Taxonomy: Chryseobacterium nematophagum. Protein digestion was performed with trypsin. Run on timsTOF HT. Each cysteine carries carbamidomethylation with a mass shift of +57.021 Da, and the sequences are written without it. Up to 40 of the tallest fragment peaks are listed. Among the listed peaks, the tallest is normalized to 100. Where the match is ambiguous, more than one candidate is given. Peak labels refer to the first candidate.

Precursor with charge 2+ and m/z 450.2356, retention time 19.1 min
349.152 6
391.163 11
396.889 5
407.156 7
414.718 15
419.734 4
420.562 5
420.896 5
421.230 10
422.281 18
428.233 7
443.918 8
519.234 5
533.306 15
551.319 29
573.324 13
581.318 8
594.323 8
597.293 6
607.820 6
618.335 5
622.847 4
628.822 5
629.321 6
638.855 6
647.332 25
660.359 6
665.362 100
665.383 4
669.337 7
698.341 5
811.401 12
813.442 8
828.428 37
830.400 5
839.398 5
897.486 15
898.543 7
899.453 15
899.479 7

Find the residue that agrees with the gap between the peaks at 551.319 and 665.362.
Gap: 114.043 | Match: asparagine (N) | Residue mass: 114.043

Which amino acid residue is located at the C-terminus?
Lysine (K).

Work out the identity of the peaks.
m/z 422.28: y3
m/z 551.32: y4
m/z 665.36: y5
m/z 828.43: y6
m/z 414.72: y6(2+)
m/z 349.15: b3
m/z 533.31: y4-H2O
m/z 811.40: y6-NH3
m/z 391.16: int(NEF)
m/z 407.16: int(YNE)

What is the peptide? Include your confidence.
AYNEFKK
ID confidence: highly likely

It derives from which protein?
Uncharacterized protein (D1631_11500, A0A3M7THE0), residues 188 to 194 (not unique: other genes encoding it, 1).

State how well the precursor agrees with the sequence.
By calculation the m/z is 450.2347, which means an error of +2.0 ppm.

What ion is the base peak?
m/z: 665.362 | Ion: y5 | Description: the last 5 residues (NEFKK), charge 1+

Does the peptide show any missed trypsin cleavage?
1 missed: after K6.